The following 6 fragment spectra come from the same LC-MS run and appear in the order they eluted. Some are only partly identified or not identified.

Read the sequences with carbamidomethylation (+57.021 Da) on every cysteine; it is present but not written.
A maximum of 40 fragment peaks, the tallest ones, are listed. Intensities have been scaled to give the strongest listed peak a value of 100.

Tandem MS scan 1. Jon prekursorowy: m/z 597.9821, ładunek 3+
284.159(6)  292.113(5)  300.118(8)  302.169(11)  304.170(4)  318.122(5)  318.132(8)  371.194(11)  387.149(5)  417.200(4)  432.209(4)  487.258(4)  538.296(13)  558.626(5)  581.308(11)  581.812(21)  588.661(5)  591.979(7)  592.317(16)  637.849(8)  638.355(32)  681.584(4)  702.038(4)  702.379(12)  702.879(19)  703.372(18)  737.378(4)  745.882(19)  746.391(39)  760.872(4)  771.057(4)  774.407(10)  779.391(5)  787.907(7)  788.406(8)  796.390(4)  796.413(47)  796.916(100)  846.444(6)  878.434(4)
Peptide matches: {"TVTSELSTTQRLWNR": "90%"}
Peak labels:
284.159(6)(b_3-18)  292.113(5)(?)  300.118(8)(?)  302.169(11)(b_3)  304.170(4)(?)  318.122(5)(?)  318.132(8)(?)  371.194(11)(b_4-18)  387.149(5)(?)  417.200(4)(?)  432.209(4)(?)  487.258(4)(internal-TTQR)  538.296(13)(?)  558.626(5)(?)  581.308(11)(y_9^2)  581.812(21)(?)  588.661(5)(?)  591.979(7)(p-18^3)  592.317(16)(p-17^3)  637.849(8)(y_10^2)  638.355(32)(?)  681.584(4)(?)  702.038(4)(?)  702.379(12)(y_11^2)  702.879(19)(y_11^2 iso1)  703.372(18)(?)  737.378(4)(y_12-17^2)  745.882(19)(y_12^2)  746.391(39)(?)  760.872(4)(?)  771.057(4)(?)  774.407(10)(?)  779.391(5)(?)  787.907(7)(y_13-17^2)  788.406(8)(y_13-17^2 iso1)  796.390(4)(?)  796.413(47)(y_13^2)  796.916(100)(?)  846.444(6)(?)  878.434(4)(?)

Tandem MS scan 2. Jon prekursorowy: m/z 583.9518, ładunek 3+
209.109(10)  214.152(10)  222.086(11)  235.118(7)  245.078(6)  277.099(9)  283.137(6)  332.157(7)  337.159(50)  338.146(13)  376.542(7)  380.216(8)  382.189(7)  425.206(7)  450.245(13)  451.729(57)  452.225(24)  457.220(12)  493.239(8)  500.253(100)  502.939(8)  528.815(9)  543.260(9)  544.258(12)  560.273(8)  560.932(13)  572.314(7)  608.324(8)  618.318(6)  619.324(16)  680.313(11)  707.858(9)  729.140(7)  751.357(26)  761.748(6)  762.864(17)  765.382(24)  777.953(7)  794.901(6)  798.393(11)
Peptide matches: {"AHQIWDPHFGDALSR": "90%"}
Peak labels:
209.109(10)(?)  214.152(10)(?)  222.086(11)(?)  235.118(7)(internal-PH)  245.078(6)(?)  277.099(9)(?)  283.137(6)(?)  332.157(7)(?)  337.159(50)(b_3)  338.146(13)(?)  376.542(7)(?)  380.216(8)(?)  382.189(7)(internal-PHF)  425.206(7)(?)  450.245(13)(b_4)  451.729(57)(y_8^2)  452.225(24)(?)  457.220(12)(?)  493.239(8)(b_8^2)  500.253(100)(y_9^2)  502.939(8)(?)  528.815(9)(?)  543.260(9)(?)  544.258(12)(?)  560.273(8)(y_14^3)  560.932(13)(?)  572.314(7)(?)  608.324(8)(?)  618.318(6)(y_6)  619.324(16)(?)  680.313(11)(?)  707.858(9)(?)  729.140(7)(?)  751.357(26)(b_6)  761.748(6)(?)  762.864(17)(y_13-17^2)  765.382(24)(y_7)  777.953(7)(?)  794.901(6)(?)  798.393(11)(?)

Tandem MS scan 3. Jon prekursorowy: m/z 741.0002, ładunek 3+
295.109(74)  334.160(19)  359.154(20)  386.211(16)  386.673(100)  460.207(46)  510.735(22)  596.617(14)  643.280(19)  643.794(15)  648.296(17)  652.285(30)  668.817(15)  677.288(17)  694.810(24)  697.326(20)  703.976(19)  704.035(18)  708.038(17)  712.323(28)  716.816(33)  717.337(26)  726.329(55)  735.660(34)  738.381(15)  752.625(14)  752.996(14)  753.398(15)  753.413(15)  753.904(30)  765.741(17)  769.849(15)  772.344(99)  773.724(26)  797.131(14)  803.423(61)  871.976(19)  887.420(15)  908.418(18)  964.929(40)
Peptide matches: not identified

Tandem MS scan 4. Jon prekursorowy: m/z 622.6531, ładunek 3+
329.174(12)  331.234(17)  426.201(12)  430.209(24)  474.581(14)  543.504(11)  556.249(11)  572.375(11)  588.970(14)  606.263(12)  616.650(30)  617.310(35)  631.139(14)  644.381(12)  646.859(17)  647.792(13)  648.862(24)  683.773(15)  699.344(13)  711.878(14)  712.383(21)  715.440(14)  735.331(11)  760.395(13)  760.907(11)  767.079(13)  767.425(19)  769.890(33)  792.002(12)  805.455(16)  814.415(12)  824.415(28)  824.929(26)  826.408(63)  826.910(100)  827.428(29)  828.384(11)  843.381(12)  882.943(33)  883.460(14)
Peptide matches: {"TLNDMRQEYE(+14.02)QLIAK": "80%", "TLNDMRQE(+14.02)YEQLIAK": "5%"}
Positional isomers that this scan does not fully resolve.
Peak labels, assuming the first:
329.174(12)(?)  331.234(17)(y_3)  426.201(12)(b_4-18)  430.209(24)(b_7^2)  474.581(14)(?)  543.504(11)(?)  556.249(11)(?)  572.375(11)(y_5)  588.970(14)(y_14^3)  606.263(12)(?)  616.650(30)(p-18^3)  617.310(35)(?)  631.139(14)(?)  644.381(12)(?)  646.859(17)(?)  647.792(13)(b_10^2)  648.862(24)(?)  683.773(15)(?)  699.344(13)(?)  711.878(14)(y_11^2)  712.383(21)(y_11^2 iso1)  715.440(14)(y_6)  735.331(11)(?)  760.395(13)(y_12-18^2)  760.907(11)(?)  767.079(13)(?)  767.425(19)(?)  769.890(33)(?)  792.002(12)(?)  805.455(16)(?)  814.415(12)(?)  824.415(28)(?)  824.929(26)(?)  826.408(63)(y_13^2)  826.910(100)(y_13^2 iso1)  827.428(29)(?)  828.384(11)(?)  843.381(12)(?)  882.943(33)(y_14^2)  883.460(14)(?)

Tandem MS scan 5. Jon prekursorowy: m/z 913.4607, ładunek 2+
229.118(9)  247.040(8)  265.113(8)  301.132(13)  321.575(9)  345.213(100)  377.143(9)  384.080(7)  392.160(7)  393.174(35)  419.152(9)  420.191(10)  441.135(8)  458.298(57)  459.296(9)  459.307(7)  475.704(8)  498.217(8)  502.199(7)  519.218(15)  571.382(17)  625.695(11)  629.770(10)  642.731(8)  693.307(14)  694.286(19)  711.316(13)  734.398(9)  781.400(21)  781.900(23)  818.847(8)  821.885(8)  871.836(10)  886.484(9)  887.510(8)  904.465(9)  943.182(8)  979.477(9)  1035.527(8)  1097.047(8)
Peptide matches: {"TYQGNFTQWELLPTK": "80%"}
Peak labels:
229.118(9)(?)  247.040(8)(?)  265.113(8)(b_2)  301.132(13)(?)  321.575(9)(?)  345.213(100)(y_3)  377.143(9)(?)  384.080(7)(?)  392.160(7)(?)  393.174(35)(b_3)  419.152(9)(?)  420.191(10)(internal-GNFT)  441.135(8)(?)  458.298(57)(y_4)  459.296(9)(?)  459.307(7)(?)  475.704(8)(?)  498.217(8)(?)  502.199(7)(?)  519.218(15)(?)  571.382(17)(y_5)  625.695(11)(?)  629.770(10)(?)  642.731(8)(?)  693.307(14)(b_6-18)  694.286(19)(b_6-17)  711.316(13)(b_6)  734.398(9)(?)  781.400(21)(y_13^2)  781.900(23)(y_13^2 iso1)  818.847(8)(?)  821.885(8)(?)  871.836(10)(?)  886.484(9)(?)  887.510(8)(?)  904.465(9)(p-18^2)  943.182(8)(?)  979.477(9)(?)  1035.527(8)(?)  1097.047(8)(?)

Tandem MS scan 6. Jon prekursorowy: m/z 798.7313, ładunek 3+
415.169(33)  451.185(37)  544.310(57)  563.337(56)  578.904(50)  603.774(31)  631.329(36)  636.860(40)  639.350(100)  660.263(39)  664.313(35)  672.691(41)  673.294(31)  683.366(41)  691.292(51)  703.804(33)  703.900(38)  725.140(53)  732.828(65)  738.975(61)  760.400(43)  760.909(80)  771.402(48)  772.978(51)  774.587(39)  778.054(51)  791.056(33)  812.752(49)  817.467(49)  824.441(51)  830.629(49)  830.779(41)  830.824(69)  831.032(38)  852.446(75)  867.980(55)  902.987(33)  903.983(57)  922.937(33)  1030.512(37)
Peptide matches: no peptide assigned

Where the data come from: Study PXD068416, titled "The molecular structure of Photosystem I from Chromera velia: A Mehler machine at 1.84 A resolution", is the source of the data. Sample source (organism): Chromera velia. Cryo-EM structural study of Photosystem I from the alga Chromera velia, which binds superoxide dismutases as subunits. Mass spectrometry of excised gel spots was used to identify proteins and examine N-glycosylation, including PNGase F deglycosylation of PsaS1. Conditions of this sample: extract: in-gel tryptic digest. The sample was digested using trypsin. The mass spectrometer used for acquisition was timsTOF SCP.